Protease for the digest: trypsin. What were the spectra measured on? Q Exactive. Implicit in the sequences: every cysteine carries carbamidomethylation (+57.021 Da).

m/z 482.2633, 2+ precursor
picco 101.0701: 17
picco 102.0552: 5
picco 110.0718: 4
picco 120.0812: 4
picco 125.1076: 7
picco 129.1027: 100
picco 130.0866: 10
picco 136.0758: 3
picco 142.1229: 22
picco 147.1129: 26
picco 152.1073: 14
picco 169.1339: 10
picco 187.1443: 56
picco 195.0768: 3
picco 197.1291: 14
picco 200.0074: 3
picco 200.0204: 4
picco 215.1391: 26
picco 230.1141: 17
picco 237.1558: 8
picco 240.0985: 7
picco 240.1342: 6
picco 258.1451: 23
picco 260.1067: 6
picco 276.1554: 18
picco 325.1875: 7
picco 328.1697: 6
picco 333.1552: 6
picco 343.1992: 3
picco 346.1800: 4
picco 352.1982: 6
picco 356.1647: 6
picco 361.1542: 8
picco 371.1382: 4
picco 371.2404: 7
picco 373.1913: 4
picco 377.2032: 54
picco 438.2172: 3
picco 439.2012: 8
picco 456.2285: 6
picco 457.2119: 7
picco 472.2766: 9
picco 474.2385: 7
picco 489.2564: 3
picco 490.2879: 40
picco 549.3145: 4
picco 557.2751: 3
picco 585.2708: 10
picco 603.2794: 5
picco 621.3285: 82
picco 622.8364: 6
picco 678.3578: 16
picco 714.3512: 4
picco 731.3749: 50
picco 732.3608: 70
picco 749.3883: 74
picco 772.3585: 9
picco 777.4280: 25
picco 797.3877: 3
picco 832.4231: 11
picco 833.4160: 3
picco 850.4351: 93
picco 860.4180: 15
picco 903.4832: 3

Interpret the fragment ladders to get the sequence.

At charge 2+, a precursor m/z of 482.2633 gives a neutral mass of 962.512 Da.

y ladder, starting at 19.018 for water plus a proton, read from the C-terminus:
y1 147.1129: +128.0951 = K
y2 276.1554: +129.0425 = E
y3 377.2032: +101.0478 = T
y4 490.2879: +113.0847 = L/I
y5 621.3285: +131.0406 = M
y6 749.3883: +128.0598 = Q
y7 850.4351: +101.0468 = T
Beyond the last y ion, up to the whole peptide (MH+): 113.08 = L/I

Starting from a proton (1.007), the b series reads from the N-terminus:
b2 215.1391: +214.1318 = tentatively L/I + T, order unknown
b3 343.1992: +128.0601 = Q
b4 474.2385: +131.0393 = M

matched_peptide = LTQMLTEK; calculated_mass = 962.511 Da. The mass differences alone cannot distinguish L from I.

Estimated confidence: confident, 99%
Explained peaks: y1-H2O 129.1027; y7 850.4351; y5 621.3285; y6 749.3883; y6-NH3 732.3608; a2 187.1443; y3 377.2032; y6-H2O 731.3749; y4 490.2879; y1 147.1129; b2 215.1391; y2-H2O 258.1451; y2 276.1554; internal TQ 230.1141; immonium Q 101.0701; b2-H2O 197.1291; y7-H2O 832.4231; y1-NH3 130.0866; y4-H2O 472.2766; internal TQM 361.1542; b3-H2O 325.1875; b4 474.2385; b4-NH3 457.2119; internal QM 260.1067; b4-H2O 456.2285; internal MLT-H2O 328.1697; immonium E 102.0552; internal QML 373.1913; internal MLT 346.1800; y7-NH3 833.4160; b3 343.1992